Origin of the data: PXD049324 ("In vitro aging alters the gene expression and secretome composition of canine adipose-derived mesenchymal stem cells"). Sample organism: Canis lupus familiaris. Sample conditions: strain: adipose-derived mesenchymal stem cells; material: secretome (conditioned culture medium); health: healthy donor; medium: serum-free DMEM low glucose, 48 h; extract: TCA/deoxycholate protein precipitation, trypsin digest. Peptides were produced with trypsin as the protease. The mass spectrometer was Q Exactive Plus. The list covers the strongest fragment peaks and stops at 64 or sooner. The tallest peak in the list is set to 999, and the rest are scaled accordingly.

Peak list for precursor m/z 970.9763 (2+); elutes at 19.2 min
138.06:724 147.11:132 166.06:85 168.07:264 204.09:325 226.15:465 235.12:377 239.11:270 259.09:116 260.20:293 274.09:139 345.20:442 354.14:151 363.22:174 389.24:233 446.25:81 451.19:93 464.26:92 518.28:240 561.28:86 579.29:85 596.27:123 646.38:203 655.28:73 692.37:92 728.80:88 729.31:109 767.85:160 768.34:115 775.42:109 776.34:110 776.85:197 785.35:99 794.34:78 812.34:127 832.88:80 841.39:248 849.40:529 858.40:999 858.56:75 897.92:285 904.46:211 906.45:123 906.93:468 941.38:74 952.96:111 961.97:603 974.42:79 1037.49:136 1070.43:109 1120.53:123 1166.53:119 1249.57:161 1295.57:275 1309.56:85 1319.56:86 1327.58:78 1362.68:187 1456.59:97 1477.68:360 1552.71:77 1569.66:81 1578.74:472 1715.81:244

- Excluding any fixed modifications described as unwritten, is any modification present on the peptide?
  No modifications to list.

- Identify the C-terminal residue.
  Lysine (K)

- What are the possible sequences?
  KPHTDLETDEEKEELK (prob. 99%)

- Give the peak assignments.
  * 147.11 = y1+
* 226.15 = b2+
* 235.12 = internal-PH
* 239.11 = internal-HT
* 259.09 = internal-EE
* 260.20 = y2+
* 345.20 = b3-H2O+
* 354.14 = internal-HTD
* 363.22 = b3+
* 389.24 = y3+
* 446.25 = b4-H2O+
* 451.19 = internal-PHTD
* 464.26 = b4+
* 518.28 = y4+
* 561.28 = b5-H2O+
* 579.29 = b5+
* 646.38 = y5+
* 692.37 = b6+
* 767.85 = b13-H2O++
* 768.34 = b13-NH3++
* 775.42 = y6+
* 776.85 = b13++
* 832.88 = b14-NH3++
* 841.39 = b14++
* 849.40 = y14-H2O++
* 858.40 = y14++
* 897.92 = b15++
* 904.46 = y7+
* 906.93 = y15++
* 961.97 = p-H2O++
* 1037.49 = b9+
* 1120.53 = y9+
* 1166.53 = b10+
* 1249.57 = y10+
* 1295.57 = b11+
* 1362.68 = y11+
* 1477.68 = y12+
* 1552.71 = b13+
* 1578.74 = y13+
* 1715.81 = y14+

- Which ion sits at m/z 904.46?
  The peak at m/z 904.46 belongs to y7+, i.e. the last 7 residues (EEKEELK), charge 1+.

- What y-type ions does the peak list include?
  y1, y2, y3, y4, y5, y6, y7, y9, y10, y11, y12, y13, y14 and y15.

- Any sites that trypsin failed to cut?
  Cleavage was missed after K12, for a total of 1.